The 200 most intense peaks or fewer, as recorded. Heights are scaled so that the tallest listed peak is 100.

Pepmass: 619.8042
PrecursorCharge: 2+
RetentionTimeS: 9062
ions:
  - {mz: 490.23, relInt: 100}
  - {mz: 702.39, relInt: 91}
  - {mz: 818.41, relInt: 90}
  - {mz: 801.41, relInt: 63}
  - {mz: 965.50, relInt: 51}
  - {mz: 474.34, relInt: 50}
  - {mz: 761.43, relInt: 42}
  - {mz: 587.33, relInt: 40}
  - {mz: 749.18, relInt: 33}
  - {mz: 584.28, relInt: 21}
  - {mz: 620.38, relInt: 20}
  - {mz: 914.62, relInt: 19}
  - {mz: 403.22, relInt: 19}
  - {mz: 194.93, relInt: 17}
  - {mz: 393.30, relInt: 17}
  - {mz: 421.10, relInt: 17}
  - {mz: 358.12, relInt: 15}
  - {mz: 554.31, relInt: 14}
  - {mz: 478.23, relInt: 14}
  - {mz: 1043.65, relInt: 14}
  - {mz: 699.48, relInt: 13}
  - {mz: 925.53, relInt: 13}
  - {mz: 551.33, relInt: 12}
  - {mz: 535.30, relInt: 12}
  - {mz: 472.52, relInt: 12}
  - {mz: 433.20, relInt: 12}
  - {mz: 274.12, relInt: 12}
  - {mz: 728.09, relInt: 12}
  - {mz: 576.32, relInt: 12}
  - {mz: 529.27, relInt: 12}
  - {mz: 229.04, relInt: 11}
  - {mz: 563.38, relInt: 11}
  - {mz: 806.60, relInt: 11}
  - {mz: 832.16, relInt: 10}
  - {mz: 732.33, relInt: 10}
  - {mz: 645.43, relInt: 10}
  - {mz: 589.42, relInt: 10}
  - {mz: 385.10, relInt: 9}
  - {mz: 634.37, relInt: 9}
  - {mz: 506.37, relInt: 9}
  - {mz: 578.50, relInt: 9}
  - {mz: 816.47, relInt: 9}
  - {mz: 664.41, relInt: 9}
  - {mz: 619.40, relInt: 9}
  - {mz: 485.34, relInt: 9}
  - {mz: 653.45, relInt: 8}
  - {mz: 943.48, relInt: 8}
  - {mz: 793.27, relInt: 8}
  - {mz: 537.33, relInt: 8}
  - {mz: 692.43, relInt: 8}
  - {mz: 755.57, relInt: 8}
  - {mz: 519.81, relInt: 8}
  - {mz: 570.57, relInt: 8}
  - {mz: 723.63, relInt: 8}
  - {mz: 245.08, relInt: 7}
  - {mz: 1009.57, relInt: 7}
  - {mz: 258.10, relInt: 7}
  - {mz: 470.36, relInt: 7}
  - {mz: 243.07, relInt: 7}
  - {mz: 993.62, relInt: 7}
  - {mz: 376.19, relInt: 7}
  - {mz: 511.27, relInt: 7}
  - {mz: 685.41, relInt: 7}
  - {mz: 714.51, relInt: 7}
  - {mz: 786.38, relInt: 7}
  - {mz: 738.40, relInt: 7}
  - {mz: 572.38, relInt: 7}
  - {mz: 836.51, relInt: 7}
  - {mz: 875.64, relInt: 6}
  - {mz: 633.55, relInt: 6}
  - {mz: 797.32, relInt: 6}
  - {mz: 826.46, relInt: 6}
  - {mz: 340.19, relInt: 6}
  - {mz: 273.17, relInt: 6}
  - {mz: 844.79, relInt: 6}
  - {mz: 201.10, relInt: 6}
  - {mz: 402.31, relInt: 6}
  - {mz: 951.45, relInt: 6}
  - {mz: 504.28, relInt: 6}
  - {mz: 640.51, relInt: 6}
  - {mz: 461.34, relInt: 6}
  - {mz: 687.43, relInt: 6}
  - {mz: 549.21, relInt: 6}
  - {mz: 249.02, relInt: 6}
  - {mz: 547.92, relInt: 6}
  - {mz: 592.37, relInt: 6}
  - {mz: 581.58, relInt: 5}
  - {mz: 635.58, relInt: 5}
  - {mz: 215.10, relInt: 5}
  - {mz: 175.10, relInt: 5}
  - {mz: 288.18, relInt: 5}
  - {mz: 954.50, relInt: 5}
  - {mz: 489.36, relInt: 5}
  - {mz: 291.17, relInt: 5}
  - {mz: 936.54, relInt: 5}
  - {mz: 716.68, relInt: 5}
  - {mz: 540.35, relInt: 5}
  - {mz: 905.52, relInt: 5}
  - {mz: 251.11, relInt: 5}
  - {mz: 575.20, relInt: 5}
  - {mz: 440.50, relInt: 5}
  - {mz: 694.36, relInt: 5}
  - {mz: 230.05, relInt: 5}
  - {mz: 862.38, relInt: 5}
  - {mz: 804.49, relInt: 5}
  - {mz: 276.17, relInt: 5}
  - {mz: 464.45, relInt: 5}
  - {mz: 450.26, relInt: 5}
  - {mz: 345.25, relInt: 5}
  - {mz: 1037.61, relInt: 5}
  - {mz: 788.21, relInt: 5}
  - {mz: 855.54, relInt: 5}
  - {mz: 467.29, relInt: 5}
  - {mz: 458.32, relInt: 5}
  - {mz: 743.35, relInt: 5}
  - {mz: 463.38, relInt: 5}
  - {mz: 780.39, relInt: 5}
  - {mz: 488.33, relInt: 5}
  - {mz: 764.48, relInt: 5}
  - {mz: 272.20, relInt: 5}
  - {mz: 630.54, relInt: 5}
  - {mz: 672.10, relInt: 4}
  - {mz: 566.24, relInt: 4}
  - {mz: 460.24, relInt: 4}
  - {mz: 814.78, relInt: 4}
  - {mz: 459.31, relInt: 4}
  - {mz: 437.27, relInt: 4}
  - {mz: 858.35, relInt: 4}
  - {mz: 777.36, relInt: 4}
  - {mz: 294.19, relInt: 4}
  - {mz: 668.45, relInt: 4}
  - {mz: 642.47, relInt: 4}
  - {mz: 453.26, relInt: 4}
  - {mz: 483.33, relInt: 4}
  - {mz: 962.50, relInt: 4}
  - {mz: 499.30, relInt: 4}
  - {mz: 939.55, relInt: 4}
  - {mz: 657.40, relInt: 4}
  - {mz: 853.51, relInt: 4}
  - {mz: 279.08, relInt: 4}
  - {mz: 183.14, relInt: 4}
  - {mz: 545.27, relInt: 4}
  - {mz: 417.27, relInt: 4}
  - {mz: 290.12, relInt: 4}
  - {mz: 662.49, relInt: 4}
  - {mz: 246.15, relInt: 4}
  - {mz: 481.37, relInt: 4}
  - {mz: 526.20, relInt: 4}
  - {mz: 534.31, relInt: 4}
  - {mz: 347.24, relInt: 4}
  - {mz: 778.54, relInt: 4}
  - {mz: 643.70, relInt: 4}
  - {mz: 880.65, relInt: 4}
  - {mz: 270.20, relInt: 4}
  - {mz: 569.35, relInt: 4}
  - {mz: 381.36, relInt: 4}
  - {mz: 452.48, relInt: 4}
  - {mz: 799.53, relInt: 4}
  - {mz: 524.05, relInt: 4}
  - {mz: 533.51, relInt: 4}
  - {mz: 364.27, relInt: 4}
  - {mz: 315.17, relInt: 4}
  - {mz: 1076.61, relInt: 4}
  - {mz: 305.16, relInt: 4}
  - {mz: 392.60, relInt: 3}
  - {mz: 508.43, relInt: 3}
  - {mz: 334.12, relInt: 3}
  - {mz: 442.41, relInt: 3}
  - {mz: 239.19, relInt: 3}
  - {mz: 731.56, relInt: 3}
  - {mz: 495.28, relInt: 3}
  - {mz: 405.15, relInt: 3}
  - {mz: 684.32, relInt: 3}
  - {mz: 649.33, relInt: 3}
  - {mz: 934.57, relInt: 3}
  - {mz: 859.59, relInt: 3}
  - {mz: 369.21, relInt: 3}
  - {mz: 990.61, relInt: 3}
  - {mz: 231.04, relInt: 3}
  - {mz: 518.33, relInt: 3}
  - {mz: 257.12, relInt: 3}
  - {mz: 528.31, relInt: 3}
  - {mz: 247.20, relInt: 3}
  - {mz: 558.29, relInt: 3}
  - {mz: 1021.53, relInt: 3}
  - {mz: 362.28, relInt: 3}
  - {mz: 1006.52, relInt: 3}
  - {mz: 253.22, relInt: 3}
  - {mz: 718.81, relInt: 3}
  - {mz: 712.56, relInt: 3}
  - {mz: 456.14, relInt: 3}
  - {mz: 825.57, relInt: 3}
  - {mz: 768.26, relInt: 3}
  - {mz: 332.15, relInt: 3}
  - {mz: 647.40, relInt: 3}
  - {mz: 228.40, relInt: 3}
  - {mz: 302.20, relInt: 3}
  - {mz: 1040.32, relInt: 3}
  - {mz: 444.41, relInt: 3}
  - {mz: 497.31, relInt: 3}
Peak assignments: 175.10 (y1 +R) | 393.30 (y3 +FA) | 490.23 (y4 +P) | 761.43 (y7 +GVD) | 818.41 (y8 +G) | 965.50 (y9 +F) | 584.28 (y11 2+ +AM) | 274.12 (b3 +AAM) | 421.10 (b4 +F) | 478.23 (b5 +G) | 535.30 (b6 +G) | 634.37 (b7 +V) | 749.18 (b8 +D) | 587.33 (y5-H2O) | 801.41 (y8-NH3) | 403.22 (b4-H2O) | 460.24 (b5-H2O)
Interpretation: AAMFGGVDPFAR
ID confidence: 99%
Modified residues: none | Formula: C56H83N15O15S | Theoretical neutral mass: 1237.5914 Da | Mass error: +2.0 ppm | Matched intensity: 32% | Cleavages seen: 9 of 11 | Protein: Hypothetical_protein_conserved (CGC20_23035, A0A3S5H670) | Taxon: Leishmania donovani

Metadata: In terms of species, the sample is from Leishmania donovani. The proteins were cleaved with trypsin. Measurements were performed with LTQ Orbitrap Velos as the instrument. Expect fragment mass errors of up to 0.5 m/z.